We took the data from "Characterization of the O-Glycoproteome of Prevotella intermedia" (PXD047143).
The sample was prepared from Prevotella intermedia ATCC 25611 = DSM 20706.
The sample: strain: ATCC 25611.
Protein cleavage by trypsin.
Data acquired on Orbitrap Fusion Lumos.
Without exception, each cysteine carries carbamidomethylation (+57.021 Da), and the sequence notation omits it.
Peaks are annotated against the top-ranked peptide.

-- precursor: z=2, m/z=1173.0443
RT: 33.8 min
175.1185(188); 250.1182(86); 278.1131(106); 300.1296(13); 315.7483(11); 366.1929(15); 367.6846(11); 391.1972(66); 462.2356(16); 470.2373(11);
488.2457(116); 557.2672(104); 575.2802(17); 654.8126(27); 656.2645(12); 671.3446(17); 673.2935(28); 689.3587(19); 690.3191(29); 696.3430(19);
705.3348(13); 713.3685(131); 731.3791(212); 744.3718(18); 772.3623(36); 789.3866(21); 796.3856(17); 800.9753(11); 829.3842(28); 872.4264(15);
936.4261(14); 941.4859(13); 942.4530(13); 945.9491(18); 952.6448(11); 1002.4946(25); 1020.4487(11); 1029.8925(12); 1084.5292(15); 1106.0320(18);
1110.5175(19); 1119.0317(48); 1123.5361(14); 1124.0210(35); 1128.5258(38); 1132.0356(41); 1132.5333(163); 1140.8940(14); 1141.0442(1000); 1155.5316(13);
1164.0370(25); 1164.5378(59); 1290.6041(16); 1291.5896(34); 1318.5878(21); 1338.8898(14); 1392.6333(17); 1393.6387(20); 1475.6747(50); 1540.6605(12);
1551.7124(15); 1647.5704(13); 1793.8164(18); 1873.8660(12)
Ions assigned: 175.12 = y1 +R; 488.25 = y4 +PTD; 731.38 = y6 +SR; 654.81 = y11++; 705.33 = y12++ +T; 278.11 = b2 +NY; 391.20 = b3 +I; 462.24 = b4 +A; 690.32 = b6 +NN; 789.39 = b7 +V; 936.43 = b8 +M[Oxidation]; 470.24 = y4-H2O; 713.37 = y6-H2O; 829.38 = y7-NH3; 941.49 = y8-H2O; 1128.53 = y10-NH3; 1290.60 = y11-H2O; 1291.59 = y11-NH3; 1392.63 = y12-NH3; 673.29 = b6-NH3; 772.36 = b7-NH3; 872.43 = b8-CH4SO; 1020.45 = b9-NH3; 250.12 = a2; 1141.04 = p-CH4SO++; 1164.04 = p-H2O++; 1164.54 = p-NH3++; 300.13 = int. ANN; 1393.64 = y12-NH3 iso1
Best candidate: NYIANNVM[Oxidation]TYGEIDSRPTDR
How sure: 98%
Modified residues: oxidation on M8
Calculated mass: 2344.0754 Da
Precursor mass error: -0.6 ppm
Bonds covered: 10 of 19
Precursor neutral mass: 2344.074 Da
Order taken from the database: N1-Y2, Y10-D14, S15-R16, P17-D19